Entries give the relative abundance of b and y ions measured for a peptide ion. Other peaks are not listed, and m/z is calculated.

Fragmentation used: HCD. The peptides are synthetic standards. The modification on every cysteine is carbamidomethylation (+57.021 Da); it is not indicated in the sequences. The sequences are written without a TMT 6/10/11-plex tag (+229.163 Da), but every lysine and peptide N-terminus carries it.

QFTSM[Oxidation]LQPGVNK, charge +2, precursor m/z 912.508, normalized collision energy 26
358.229/23 (b1);
376.276/14 (y1);
490.319/21 (y2);
505.297/14 (b2);
589.387/3 (y3);
606.345/12 (b3);
646.409/4 (y4);
693.377/8 (b4);
743.461/100 (y5);
840.412/8 (b5);
871.520/20 (y6);
953.496/11 (b6);
984.604/8 (y7);
1081.555/39 (b7);
1131.639/2 (y8);
1218.671/5 (y9);
1319.719/5 (y10);
1334.698/4 (b10);
1448.740/2 (b11);
1466.787/5 (y11)

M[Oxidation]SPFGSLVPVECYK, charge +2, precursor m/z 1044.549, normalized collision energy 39
376.276/49 (y1);
377.206/25 (b1);
464.238/13 (b2);
539.339/26 (y2);
699.370/36 (y3);
708.359/2 (b4);
765.380/2 (b5);
828.412/24 (y4);
852.412/8 (b6);
927.481/4 (y5);
965.496/7 (b7);
1024.533/100 (y6);
1064.565/6 (b8);
1123.602/11 (y7);
1236.686/5 (y8);
1323.718/2 (y9);
1380.740/3 (y10);
1624.861/3 (y12);
1712.823/1 (b13)

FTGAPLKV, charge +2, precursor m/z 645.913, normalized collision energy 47
377.239/89 (b1);
475.344/52 (y2);
478.286/40 (b2);
535.308/100 (b3);
588.428/12 (y3);
606.345/78 (b4);
685.481/65 (y4);
703.398/9 (b5);
756.518/7 (y5);
813.540/7 (y6);
816.482/9 (b6);
914.587/7 (y7)

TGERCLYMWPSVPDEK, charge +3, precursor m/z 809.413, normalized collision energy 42
331.218/6 (b1);
337.195/15 (b4 2+);
359.203/9 (y4 2+);
376.276/50 (y1);
388.239/5 (b2);
417.210/14 (b5 2+);
473.753/17 (b6 2+);
505.318/89 (y2);
517.282/12 (b3);
555.284/43 (b7 2+);
620.345/32 (y3);
620.804/29 (b8 2+);
673.383/6 (b4);
713.844/9 (b9 2+);
717.398/100 (y4);
762.370/3 (b10 2+);
805.886/4 (b11 2+);
903.498/6 (y6);
946.498/4 (b6);
1000.551/12 (y7);
1109.561/11 (b7);
1186.631/1 (y8);
1240.602/10 (b8);
1426.681/2 (b9)

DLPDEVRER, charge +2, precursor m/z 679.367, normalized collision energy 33
175.119/28 (y1);
280.169/1 (y4 2+);
304.162/2 (y2);
345.197/33 (b1);
458.281/14 (b2);
507.272/38 (y8 2+);
527.790/7 (b7 2+);
559.331/9 (y4);
592.311/18 (b8 2+);
670.361/100 (b4);
688.374/20 (y5);
799.404/11 (b5);
803.401/1 (y6);
898.472/4 (b6);
900.453/12 (y7);
1013.537/15 (y8);
1054.573/4 (b7);
1183.616/11 (b8)